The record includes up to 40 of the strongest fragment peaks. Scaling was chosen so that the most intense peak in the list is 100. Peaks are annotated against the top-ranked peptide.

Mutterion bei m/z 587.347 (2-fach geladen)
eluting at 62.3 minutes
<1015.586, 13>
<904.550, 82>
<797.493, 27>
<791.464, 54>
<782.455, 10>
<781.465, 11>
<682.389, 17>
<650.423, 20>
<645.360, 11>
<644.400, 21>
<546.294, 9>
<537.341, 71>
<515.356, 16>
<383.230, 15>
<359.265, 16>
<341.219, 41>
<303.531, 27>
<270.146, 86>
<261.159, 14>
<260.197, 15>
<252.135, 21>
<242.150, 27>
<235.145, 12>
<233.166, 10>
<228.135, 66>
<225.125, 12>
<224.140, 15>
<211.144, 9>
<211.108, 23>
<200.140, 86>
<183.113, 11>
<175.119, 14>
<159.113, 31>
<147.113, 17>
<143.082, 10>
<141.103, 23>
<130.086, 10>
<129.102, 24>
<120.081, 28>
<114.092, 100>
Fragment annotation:
114.092: a1
120.081: F immonium
129.102: y1-H2O
130.086: y1-NH3
147.113: y1
233.166: int(LF-CO)
242.150: a2
252.135: b2-H2O
260.197: y2
261.159: int(LF)
270.146: b2
359.265: y3
383.230: b3
515.356: y5
644.400: y6
791.464: y7
904.550: y8
1015.586: y9-NH3
Best hit: [Acetyl]-VQLFEGVVIK
Assignment confidence: 85%
Other possibilities: none found
Modifications: acetylation on the N-terminus; Formula: C56H92N12O15; Calculated mass: 1172.6805 Da; Share of listed intensity explained: 51%; Backbone bonds with an ion: 7 of 9; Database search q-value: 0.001; Neutral mass: 1172.679 Da; Order not shown by the fragments: V1-Q2, G6-V7

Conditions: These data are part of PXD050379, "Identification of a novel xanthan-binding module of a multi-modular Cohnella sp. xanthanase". This one is from Cohnella sp. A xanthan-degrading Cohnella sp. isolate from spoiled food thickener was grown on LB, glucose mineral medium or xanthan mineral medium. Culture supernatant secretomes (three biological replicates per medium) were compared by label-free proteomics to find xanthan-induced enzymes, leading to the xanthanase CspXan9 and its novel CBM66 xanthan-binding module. Sample conditions: strain: 56 VKM B-36720; genome: JAZDQE000000000; material: culture supernatant (secretome); extract: in-gel tryptic digest. Protease for the digest: trypsin. Mass spectrometer Q Exactive HF, fragmentation HCD.